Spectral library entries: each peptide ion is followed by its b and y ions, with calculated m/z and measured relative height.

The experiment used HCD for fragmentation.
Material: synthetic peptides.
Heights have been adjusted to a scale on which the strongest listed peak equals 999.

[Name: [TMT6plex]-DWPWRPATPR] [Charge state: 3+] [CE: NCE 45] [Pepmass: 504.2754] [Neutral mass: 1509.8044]
#MZ,norm. int.,ion
175.119,390,y1
271.158,20,y5++
272.172,180,y2
345.197,999,b1
373.219,60,y3
442.248,10,y7++
444.257,110,y4
485.758,80,b5++
490.775,70,y8++
531.276,699,b2
534.285,20,b6++
541.309,609,y5
569.803,20,b7++
583.815,130,y9++
628.329,70,b3
697.410,10,y6
814.409,50,b4
//

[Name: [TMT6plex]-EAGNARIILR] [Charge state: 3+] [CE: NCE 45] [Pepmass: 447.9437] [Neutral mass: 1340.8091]
#MZ,norm. int.,ion
175.119,999,y1
288.203,190,y2
335.740,20,y5++
359.213,340,b1
371.258,20,y6++
401.287,250,y3
414.730,509,b6++
430.250,280,b2
471.272,70,b7++
487.271,340,b3
492.309,80,y9++
514.371,250,y4
601.314,350,b4
672.351,170,b5
//

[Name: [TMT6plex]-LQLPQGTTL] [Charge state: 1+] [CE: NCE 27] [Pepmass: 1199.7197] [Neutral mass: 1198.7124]
#MZ,norm. int.,ion
343.254,70,b1
471.313,340,b2
584.397,999,b3
616.330,360,y6
681.450,30,b4
729.414,80,y7
809.508,100,b5
857.473,30,y8
866.530,60,b6
967.577,110,b7
1068.625,80,b8
//

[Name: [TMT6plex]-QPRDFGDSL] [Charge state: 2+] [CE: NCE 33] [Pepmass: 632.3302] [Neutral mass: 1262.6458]
#MZ,norm. int.,ion
132.102,20,y1
219.134,60,y2
358.229,180,b1
363.708,260,b4++
437.243,20,b5++
465.753,20,b6++
523.267,999,b7++
538.251,20,y5
566.783,90,b8++
726.410,10,b4
906.432,130,y8
1045.526,10,b7
//

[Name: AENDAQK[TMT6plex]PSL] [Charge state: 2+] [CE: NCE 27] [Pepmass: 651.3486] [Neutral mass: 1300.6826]
#MZ,norm. int.,ion
201.087,100,b2
219.134,30,y2
315.130,70,b3
316.187,999,y3
430.157,120,b4
493.759,290,b7++
501.194,90,b5
542.285,30,b8++
551.309,100,y8++
585.801,70,b9++
629.253,40,b6
673.445,370,y4
801.503,240,y5
872.540,110,y6
986.510,729,b7
1101.610,40,y8
//

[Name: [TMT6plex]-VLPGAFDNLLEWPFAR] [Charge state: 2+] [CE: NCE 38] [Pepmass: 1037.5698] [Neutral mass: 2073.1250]
#MZ,norm. int.,ion
175.119,200,y1
246.156,30,y2
329.239,999,b1
393.224,20,y3
442.323,509,b2
490.277,180,y4
596.397,60,b4
667.434,80,b5
676.357,340,y5
805.399,50,y6
814.502,30,b6
918.483,50,y7
929.529,70,b7
1031.567,40,y8
1043.572,100,b8
1145.610,290,y9
1156.656,50,b9
1260.637,40,y10
1269.740,30,b10
1398.783,30,b11
1407.706,30,y11
1478.743,20,y12
1535.764,60,y13
1632.817,240,y14
1745.901,40,y15
1900.021,10,b15
//

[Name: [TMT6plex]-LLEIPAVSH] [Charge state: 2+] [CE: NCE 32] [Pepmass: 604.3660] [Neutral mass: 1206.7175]
#MZ,norm. int.,ion
156.077,999,y1
243.109,979,y2
342.177,120,y3
343.254,100,b1
413.214,20,y4
456.338,80,b2
510.267,180,y5
585.381,480,b3
623.351,20,y6
698.465,849,b4
795.518,40,b5
866.555,390,b6
965.623,280,b7
1052.655,190,b8
//

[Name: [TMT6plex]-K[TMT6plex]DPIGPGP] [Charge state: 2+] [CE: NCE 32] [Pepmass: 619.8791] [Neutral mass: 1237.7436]
#MZ,norm. int.,ion
116.071,136,y1
173.092,237,y2
270.145,677,y3
327.166,610,y4
440.250,34,y5
456.800,999,b4++
485.310,779,b5++
533.837,186,b6++
537.303,508,y6
562.347,999,b7++
587.428,136,b1
652.330,51,y7
702.455,881,b2
799.508,51,b3
912.592,406,b4
969.613,373,b5
//

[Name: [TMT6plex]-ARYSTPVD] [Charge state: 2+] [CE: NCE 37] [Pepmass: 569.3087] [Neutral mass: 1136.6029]
#MZ,norm. int.,ion
134.045,71,y1
233.113,157,y2
301.207,57,b1
330.166,785,y3
354.206,200,b4++
404.729,500,b5++
453.256,699,b6++
457.308,86,b2
502.790,999,b7++
707.404,71,b4
808.451,314,b5
837.410,14,y7
905.504,14,b6
//

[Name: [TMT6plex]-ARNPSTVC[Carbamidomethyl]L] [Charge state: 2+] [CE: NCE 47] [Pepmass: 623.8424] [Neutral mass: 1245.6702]
#MZ,norm. int.,ion
132.102,296,y1
292.133,999,y2
301.207,389,b1
334.706,185,b4++
378.222,703,b5++
391.201,19,y3
428.746,574,b6++
457.308,389,b2
478.280,92,b7++
558.295,19,b8++
571.351,222,b3
676.333,19,y6
755.436,92,b5
856.484,166,b6
955.552,37,b7
//

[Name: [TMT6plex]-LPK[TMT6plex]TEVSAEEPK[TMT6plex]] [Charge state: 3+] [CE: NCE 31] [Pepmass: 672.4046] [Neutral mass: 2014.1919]
#MZ,norm. int.,ion
237.168,30,y2++
343.254,420,b1
376.276,60,y1
399.286,60,b3++
449.810,30,b4++
473.328,619,y2
514.331,410,b5++
563.865,270,b6++
602.371,140,y3
607.381,210,b7++
642.900,150,b8++
707.421,370,b9++
731.414,140,y4
771.943,549,b10++
802.451,110,y5
820.469,40,b11++
836.980,999,y11++
889.483,210,y6
988.551,110,y7
1218.641,40,y9
1542.878,50,b10
//

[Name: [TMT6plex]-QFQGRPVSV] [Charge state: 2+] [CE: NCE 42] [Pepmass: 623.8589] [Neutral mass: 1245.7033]
#MZ,norm. int.,ion
118.086,103,y1
205.118,353,y2
358.229,999,b1
401.239,323,y4
423.743,543,b5++
505.297,661,b2
521.803,73,b7++
565.319,132,b8++
614.362,176,y6
633.356,646,b3
690.377,397,b4
742.421,162,y7
889.489,367,y8
//

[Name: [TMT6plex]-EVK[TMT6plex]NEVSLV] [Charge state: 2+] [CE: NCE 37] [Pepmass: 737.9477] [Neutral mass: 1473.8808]
#MZ,norm. int.,ion
231.170,60,y2
359.213,180,b1
458.281,80,b2
465.295,120,b4++
529.816,999,b5++
579.350,539,b6++
622.866,769,b7++
679.408,170,b8++
815.539,10,b3
929.582,10,b4
1017.614,30,y7
1058.625,40,b5
1116.683,30,y8
1157.693,20,b6
//

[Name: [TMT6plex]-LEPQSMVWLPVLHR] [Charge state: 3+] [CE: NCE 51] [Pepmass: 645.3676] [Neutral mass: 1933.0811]
#MZ,norm. int.,ion
175.119,380,y1
312.178,80,y2
343.254,430,b1
425.262,90,y3
472.297,999,b2
524.330,80,y4
569.350,90,b3
621.383,260,y5
697.408,220,b4
734.467,40,y6
784.440,250,b5
915.481,70,b6
920.547,30,y7
1019.615,10,y8
//